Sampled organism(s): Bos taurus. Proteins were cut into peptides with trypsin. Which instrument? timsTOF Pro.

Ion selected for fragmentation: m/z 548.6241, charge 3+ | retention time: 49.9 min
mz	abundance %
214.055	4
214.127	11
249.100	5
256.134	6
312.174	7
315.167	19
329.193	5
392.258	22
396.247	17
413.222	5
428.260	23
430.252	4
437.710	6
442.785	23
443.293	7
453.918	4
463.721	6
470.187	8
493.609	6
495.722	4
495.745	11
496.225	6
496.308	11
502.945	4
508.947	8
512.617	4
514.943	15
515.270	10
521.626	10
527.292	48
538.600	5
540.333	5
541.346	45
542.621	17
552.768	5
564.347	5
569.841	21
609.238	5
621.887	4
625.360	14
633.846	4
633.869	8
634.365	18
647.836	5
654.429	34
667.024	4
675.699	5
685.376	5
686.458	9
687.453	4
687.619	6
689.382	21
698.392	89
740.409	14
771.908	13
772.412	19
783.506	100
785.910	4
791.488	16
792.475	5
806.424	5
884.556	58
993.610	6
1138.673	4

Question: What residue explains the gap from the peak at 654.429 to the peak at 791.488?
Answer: The gap is 137.059, which matches histidine (H), residue mass 137.059.

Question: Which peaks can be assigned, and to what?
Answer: y3+ +GPR (329.193), y4+ +V (428.260), y5+ +I (541.346), y6+ +I (654.429), y7+ +H (791.488), y7++ (396.247), y9++ +SI (496.308), y10+ +F (1138.673), y10++ (569.841), y11++ +Q (633.869), y12++ +E (698.392), y13++ +M[Oxidation] (771.908), y13+++ (514.943), b8++ (495.722), y11-NH3++ (625.360), y12-H2O++ (689.382), precursor-CH4SO+++ (527.292), precursor-H2O+++ (542.621), y13++ isotope (772.412)

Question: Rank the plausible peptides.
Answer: TM[Oxidation]EQFSIHIIVGPR (prob. 99%)